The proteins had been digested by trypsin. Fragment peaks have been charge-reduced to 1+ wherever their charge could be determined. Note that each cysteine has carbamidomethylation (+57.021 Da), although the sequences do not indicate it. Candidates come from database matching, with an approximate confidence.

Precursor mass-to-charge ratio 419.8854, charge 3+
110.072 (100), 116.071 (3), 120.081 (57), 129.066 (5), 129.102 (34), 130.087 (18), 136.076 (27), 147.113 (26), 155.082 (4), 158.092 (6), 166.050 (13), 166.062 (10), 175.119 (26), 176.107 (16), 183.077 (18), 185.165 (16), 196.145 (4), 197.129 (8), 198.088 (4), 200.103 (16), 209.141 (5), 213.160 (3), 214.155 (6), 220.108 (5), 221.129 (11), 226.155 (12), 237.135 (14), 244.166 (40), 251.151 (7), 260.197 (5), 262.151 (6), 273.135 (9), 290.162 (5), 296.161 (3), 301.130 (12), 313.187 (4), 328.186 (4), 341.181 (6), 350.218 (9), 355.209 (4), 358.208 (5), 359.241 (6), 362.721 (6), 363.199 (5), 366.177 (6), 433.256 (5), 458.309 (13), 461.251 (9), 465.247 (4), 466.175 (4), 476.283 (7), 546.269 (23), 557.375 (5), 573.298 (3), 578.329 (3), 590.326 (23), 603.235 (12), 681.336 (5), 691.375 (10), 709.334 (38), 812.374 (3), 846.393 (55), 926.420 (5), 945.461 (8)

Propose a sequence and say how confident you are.
- AQIVHYGMNPK, 99%

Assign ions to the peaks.
147.11 [y1], 244.17 [y2], 358.21 [y3], 546.27 [y5], 709.33 [y6], 846.39 [y7], 945.46 [y8], 200.10 [b2], 313.19 [b3], 129.10 [y1-H2O], 130.09 [y1-NH3], 226.16 [y2-H2O], 341.18 [y3-NH3], 183.08 [b2-NH3], 296.16 [b3-NH3], 185.17 [internal-IV-CO], 209.14 [internal-VH-CO], 213.16 [internal-IV], 237.14 [internal-VH], 273.14 [internal-HY-CO], 301.13 [internal-HY], 350.22 [internal-IVH], 466.18 [internal-YGMN], 110.07 [imm(H)], 136.08 [imm(Y)]